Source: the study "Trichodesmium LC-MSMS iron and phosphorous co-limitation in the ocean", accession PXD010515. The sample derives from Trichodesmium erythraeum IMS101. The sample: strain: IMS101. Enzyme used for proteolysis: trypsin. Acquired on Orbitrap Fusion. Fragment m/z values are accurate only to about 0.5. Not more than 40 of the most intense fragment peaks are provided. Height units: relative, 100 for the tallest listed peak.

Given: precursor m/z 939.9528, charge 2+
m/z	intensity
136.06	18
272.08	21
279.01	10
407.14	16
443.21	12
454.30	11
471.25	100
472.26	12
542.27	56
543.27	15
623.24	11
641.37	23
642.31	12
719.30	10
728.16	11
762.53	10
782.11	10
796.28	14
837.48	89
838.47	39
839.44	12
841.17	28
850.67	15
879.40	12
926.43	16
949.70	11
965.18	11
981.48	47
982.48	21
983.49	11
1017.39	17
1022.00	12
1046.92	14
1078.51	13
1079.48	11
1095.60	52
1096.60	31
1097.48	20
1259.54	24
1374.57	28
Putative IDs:
  GVDYADYNGSPVVAPAAGR (high, 90%)
Mods: none | Intensity explained: 62% | Bond coverage: 7 of 18 | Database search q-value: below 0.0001 | Measured neutral mass: 1877.891 Da | Order taken from the database: G1-D3, Y4-Y7, G9-S10, P11-V12, P15-R19
Fragment matches:
y5 471.25
y6 542.27
y7 641.37
y9 837.48
y11 981.48
y12 1095.60
b3 272.08
y12-NH3 1078.51
a4 407.14
imm Y 136.06
y5 iso1 472.26
y6 iso1 543.27
y7 iso1 642.31
y9 iso1 838.47
y11 iso1 982.48
y12 iso1 1096.60